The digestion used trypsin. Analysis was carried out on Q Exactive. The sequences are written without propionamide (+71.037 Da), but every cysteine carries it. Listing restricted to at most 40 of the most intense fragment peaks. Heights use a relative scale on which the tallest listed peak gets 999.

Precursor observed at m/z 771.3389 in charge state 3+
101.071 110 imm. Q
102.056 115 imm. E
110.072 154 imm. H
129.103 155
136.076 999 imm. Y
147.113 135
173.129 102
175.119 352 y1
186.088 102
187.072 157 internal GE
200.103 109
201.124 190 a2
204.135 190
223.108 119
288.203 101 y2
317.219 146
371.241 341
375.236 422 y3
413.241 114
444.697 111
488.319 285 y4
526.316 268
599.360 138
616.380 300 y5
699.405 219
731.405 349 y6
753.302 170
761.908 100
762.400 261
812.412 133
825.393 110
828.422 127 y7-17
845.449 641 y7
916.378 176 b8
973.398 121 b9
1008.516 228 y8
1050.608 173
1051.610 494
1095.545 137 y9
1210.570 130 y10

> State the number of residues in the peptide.
Length: 20 residues.

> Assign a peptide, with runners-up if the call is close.
LDGHTDNYGEDSYNDQLSLR, confident, 99%